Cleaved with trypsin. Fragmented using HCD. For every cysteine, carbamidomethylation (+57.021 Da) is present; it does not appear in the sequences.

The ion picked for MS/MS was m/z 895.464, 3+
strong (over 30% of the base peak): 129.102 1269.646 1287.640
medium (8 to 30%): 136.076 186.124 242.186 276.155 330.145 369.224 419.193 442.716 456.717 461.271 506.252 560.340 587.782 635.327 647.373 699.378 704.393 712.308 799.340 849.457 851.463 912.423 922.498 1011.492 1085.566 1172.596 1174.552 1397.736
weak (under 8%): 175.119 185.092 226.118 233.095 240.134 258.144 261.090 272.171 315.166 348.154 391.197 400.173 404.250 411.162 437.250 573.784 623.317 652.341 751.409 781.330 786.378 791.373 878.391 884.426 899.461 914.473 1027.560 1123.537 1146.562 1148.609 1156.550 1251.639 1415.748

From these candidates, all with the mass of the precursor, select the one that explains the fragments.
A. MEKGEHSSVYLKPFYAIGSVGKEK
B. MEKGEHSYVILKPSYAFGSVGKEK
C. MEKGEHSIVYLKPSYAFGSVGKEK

C - MEKGEHSIVYLKPSYAFGSVGKEK. Matched b and y ions per candidate: 12 for A, 23 for B and 26 for C.

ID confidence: 99%
Fragment ions: y1-H2O+ = 129.10, imm Y = 136.08, int. PS = 185.09, int. KG = 186.12, a2+ = 233.10, int. LK = 242.19, y2-H2O+ = 258.14, b2+ = 261.09, y2+ = 276.16, int. EKG = 315.17, int. PSY-H2O = 330.15, int. PSY = 348.15, int. FGSV = 391.20, b7++ = 400.17, y3+ = 404.25, int. GEHS = 411.16, int. PSYA = 419.19, int. HSIV = 437.25, b8++ = 456.72, y4+ = 461.27, b9++ = 506.25, y5+ = 560.34, b10++ = 587.78, y12++ = 635.33, y6+ = 647.37, y13++ = 699.38, y7+ = 704.39, b6+ = 712.31, b7-H2O+ = 781.33, b7+ = 799.34, y8+ = 851.46, a8+ = 884.43, b8+ = 912.42, y9+ = 922.50, b9+ = 1011.49, y10+ = 1085.57, a10+ = 1146.56, y21++ = 1148.61, b10-H2O+ = 1156.55, y11+ = 1172.60, b10+ = 1174.55, y12-H2O+ = 1251.64, y12+ = 1269.65, b11+ = 1287.64, y13+ = 1397.74